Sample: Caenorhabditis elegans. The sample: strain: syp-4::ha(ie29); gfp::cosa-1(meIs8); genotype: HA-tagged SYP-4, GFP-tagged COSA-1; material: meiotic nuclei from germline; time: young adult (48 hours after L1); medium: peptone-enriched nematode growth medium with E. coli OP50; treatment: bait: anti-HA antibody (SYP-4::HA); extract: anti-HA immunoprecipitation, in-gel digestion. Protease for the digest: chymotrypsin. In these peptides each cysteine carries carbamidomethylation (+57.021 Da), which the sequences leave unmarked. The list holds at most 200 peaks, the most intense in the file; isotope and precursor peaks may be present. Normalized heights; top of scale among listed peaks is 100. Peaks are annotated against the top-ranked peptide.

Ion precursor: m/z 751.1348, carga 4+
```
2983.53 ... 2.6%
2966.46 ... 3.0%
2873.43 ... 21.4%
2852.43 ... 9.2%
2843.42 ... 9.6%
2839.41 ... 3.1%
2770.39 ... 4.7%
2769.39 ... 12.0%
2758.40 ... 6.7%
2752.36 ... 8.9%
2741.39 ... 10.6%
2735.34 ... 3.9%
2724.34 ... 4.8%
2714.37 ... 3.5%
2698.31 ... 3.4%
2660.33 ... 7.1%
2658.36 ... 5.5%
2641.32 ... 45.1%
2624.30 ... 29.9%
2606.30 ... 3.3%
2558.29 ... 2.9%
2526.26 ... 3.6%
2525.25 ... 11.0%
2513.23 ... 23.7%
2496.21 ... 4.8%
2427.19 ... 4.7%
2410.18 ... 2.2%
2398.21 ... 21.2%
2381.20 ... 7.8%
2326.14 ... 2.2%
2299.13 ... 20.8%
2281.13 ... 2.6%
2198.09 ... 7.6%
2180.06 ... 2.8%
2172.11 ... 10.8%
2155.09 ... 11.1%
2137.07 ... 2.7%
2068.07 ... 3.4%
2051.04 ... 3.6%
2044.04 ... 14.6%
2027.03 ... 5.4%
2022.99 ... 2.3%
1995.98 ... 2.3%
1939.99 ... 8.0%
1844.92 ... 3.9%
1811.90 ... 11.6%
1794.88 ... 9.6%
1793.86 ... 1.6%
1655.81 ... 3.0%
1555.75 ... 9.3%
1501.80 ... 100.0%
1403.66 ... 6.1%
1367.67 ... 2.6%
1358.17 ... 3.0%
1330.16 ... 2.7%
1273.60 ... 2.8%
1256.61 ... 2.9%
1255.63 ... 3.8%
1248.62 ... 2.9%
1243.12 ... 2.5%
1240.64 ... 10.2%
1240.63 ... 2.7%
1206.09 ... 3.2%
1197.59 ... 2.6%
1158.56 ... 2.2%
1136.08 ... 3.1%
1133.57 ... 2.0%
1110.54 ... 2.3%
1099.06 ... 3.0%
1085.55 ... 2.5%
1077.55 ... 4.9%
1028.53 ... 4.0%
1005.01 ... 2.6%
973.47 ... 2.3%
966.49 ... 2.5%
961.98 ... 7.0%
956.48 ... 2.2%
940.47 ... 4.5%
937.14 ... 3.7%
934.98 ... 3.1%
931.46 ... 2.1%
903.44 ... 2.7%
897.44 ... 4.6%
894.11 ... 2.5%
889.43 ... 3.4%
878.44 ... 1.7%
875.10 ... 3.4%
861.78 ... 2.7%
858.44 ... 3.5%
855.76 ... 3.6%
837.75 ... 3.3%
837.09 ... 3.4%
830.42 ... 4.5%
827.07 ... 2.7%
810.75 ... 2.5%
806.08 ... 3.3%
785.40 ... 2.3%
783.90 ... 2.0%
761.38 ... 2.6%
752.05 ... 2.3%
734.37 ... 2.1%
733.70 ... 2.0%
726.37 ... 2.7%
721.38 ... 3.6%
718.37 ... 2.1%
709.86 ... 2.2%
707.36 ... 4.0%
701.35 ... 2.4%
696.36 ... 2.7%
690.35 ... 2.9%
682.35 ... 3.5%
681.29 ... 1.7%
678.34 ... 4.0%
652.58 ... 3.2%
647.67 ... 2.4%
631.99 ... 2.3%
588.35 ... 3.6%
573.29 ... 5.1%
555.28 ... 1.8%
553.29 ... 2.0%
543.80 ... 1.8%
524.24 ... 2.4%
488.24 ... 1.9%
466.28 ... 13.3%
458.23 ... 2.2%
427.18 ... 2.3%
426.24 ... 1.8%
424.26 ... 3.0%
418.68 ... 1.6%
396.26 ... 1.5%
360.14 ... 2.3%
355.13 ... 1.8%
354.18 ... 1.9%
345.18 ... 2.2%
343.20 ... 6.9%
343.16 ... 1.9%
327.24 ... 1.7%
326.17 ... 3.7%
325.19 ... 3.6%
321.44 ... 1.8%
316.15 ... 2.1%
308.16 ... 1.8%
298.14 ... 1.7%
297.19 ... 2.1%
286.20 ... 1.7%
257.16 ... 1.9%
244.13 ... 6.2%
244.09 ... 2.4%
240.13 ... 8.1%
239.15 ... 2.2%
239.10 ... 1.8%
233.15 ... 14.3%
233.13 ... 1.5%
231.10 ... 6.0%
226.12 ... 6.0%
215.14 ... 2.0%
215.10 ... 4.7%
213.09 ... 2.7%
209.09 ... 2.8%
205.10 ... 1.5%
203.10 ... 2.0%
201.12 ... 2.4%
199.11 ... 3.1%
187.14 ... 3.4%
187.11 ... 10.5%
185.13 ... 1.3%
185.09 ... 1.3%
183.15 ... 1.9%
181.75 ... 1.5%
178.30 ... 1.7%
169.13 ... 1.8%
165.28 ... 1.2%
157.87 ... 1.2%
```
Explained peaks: 2641.32 is b22, 2624.30 is b22-NH3, 2873.43 is y24, 2044.04 is y17, 233.15 is y2, 2769.39 is b23, 2155.09 is y18-NH3, 2172.11 is y18, 2741.39 is y23-NH3, 2852.43 is b24-H2O, 2752.36 is b23-NH3, 2381.20 is b20-NH3, 343.20 is b3, 2758.40 is y23, 244.13 is b2, 226.12 is b2-H2O, 2027.03 is y17-NH3, 573.29 is b5, 1077.55 is y18-H2O^2, 2770.39 is b23 iso1, 830.42 is b7, 940.47 is b8-H2O, 1844.92 is y15, 326.17 is b3-NH3, 325.19 is b3-H2O, 858.44 is y14^2, 2558.29 is y21, 690.35 is y23^4, 1330.16 is y22^2, 701.35 is b12^2, 360.14 is int. TEE, 458.23 is y4-H2O, 316.15 is int. DVT, 215.14 is y2-H2O, 426.24 is b4-H2O, 543.80 is b9^2, 555.28 is b5-H2O, 298.14 is int. DVT-H2O
Likeliest peptide: KDVTEEKQKAEDNKRREAIEQDQTL
Estimated confidence: 0.99
Modified residues: none; Calculated monoisotopic mass: 3000.5112 Da; Error: -0.4 ppm; Matched intensity: 32%; Cleavages seen: 13 of 24; Protein's organism: Caenorhabditis elegans; Measured neutral mass: 3000.510 Da; Order not shown by the fragments: E6-K7, N13-D22, T24-L25